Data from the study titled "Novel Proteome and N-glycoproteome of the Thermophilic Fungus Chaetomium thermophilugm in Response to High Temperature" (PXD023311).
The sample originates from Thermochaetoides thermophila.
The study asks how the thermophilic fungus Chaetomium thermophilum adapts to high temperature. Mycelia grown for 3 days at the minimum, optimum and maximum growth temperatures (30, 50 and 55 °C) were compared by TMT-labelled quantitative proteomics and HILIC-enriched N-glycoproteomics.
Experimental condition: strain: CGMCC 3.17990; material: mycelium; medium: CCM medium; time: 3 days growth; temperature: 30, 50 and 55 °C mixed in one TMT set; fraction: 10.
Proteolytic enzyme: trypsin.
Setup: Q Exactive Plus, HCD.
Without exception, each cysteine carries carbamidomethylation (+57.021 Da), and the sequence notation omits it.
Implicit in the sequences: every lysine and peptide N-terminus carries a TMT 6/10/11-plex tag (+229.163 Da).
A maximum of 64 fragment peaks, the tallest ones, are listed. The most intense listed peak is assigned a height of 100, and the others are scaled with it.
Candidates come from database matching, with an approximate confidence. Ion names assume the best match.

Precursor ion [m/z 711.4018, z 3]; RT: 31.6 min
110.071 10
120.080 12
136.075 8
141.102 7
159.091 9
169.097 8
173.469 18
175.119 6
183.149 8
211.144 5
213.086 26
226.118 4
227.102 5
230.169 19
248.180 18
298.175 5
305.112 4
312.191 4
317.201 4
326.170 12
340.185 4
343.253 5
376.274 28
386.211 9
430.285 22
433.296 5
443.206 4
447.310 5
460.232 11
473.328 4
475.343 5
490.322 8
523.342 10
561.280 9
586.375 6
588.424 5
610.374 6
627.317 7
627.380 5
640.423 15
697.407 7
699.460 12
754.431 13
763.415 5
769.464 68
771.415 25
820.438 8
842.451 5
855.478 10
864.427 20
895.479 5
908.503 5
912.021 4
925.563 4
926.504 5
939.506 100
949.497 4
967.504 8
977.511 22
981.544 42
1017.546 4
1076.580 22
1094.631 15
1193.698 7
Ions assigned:
175.119,y1 +R
460.232,y4 +PGM
561.280,y5 +T
771.415,y7 +PL
386.211,y7^2+
842.451,y8 +A
939.506,y9 +P
908.503,y17^2+
317.201,b1 +S
430.285,b2 +I
640.423,b4 +PL
769.464,b5 +E
981.544,b7 +PD
1094.631,b8 +L
1193.698,b9 +V
443.206,y4-NH3
141.102,PA-CO internal
169.097,PA internal
183.149,IP-CO internal
211.144,IP internal
213.086,PD internal
227.102,EP internal
312.191,PLT internal
326.170,PDL internal
340.185,PLE internal
230.169,intact tag
Sequence: SIPLEPDLVPAPLTPGMR (0.99)
Modified residues: only the fixed ones | Chemical formula: C94[13C]4H163N22[15N]O27S | Mass error: -3.7 ppm | Intensity explained: 56% | Bonds covered: 12 of 17 | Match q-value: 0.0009 | Source protein: Putative exocyst complex component sec3 protein (CTHT_0043330, G0S8T7) | Observed mass: 2131.184 Da | Order taken from the database: P3-L4, P6-D7, P12-L13, P15-M17